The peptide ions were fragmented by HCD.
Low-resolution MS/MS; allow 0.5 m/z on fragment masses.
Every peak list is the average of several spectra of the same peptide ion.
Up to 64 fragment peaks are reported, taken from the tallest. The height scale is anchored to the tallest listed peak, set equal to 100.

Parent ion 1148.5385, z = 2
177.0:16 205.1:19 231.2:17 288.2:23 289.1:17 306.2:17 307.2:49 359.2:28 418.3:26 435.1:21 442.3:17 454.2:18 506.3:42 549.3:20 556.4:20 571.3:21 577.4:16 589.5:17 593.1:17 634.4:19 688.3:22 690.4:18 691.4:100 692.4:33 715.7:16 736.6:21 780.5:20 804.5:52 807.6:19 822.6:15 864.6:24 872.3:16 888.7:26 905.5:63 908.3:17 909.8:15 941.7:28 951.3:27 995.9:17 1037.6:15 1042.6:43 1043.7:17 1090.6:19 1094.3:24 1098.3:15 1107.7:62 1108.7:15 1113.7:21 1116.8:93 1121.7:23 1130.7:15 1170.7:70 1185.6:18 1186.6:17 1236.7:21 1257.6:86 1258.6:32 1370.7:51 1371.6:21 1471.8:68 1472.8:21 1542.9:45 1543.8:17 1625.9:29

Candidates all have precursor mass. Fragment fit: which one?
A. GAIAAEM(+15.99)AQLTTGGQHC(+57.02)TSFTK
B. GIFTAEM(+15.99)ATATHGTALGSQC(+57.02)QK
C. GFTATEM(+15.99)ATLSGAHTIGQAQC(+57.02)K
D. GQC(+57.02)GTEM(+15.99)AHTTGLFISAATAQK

Final answer: C, GFTATEM(+15.99)ATLSGAHTIGQAQC(+57.02)K. In terms of matched b and y ions, the counts are 2 for A, 2 for B, 19 for C and 2 for D.

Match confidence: 0.99
Annotated peaks:
mz,ion
177.0,a2
205.1,b2
288.2,b3-H2O
306.2,b3
307.2,y2
359.2,b4-H2O
418.3,y3-NH3
435.1,y3
506.3,y4
634.4,y5
691.4,y6
692.4,y6 13C
736.6,y14^2+
804.5,y7
905.5,y8
1042.6,y9
1043.7,y9 13C
1113.7,y10
1170.7,y11
1257.6,y12
1258.6,y12 13C
1370.7,y13
1371.6,y13 13C
1471.8,y14
1472.8,y14 13C
1542.9,y15
1543.8,y15 13C